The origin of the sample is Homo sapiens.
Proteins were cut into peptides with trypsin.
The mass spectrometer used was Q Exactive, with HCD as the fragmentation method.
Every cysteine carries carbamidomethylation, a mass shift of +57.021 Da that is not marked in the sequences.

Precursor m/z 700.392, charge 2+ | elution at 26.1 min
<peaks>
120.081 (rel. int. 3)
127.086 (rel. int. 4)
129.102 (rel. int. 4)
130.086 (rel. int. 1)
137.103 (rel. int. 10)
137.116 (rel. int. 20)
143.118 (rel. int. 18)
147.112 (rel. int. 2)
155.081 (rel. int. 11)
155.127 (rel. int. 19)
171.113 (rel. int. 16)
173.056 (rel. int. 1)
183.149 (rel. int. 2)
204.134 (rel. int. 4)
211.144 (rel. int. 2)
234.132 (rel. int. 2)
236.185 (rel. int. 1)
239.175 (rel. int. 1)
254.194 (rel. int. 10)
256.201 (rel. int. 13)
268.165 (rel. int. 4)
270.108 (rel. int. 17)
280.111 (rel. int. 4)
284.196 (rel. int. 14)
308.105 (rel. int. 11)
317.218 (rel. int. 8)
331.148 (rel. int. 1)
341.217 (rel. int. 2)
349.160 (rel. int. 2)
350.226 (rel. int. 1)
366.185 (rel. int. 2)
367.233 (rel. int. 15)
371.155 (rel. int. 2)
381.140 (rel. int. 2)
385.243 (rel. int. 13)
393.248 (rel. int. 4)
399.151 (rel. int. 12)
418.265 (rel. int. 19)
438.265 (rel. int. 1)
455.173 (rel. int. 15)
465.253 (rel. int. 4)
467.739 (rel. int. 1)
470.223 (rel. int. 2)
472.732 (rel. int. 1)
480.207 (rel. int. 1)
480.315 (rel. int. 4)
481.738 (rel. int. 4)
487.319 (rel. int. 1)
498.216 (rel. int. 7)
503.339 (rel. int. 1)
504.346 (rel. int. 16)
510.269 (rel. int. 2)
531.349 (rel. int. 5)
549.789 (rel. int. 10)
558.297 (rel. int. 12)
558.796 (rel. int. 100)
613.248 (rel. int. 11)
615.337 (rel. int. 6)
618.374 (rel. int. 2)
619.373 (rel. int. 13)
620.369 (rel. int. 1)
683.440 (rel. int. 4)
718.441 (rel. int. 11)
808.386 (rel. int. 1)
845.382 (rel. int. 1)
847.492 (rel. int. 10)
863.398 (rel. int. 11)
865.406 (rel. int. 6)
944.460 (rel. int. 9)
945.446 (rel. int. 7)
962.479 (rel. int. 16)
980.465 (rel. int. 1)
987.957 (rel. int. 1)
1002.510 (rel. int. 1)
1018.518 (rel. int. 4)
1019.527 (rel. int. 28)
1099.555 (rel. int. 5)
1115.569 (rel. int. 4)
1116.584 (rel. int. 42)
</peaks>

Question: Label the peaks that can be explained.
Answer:
155.127: y1 +K[+8.0142]
254.194: y2 +V
504.346: y4 +NK[+8.0142]
619.373: y5 +D
718.441: y6 +V
1019.527: y9 +GDE
510.269: y9++
1116.584: y10 +P
558.796: y10++
615.337: y11++ +L
171.113: b2 +LG
284.196: b3 +L
137.116: y1-H2O
236.185: y2-H2O
487.319: y4-NH3
1002.510: y9-NH3
1099.555: y10-NH3
549.789: y10-H2O++
143.118: a2
256.201: a3
127.086: int PG-CO
155.081: int PG
173.056: int GD
183.149: int LP-CO
211.144: int LP
268.165: int GLP
270.108: int PGD
350.226: int NK[+8.0142]V
366.185: int DNK[+8.0142]
399.151: int PGDE
465.253: int VDNK[+8.0142]
498.216: int PGDEV
613.248: int PGDEVD

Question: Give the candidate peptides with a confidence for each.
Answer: LGLPGDEVDNK[+8.0142]VK[+8.0142]
P(correct): 0.99

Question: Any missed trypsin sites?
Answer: None present.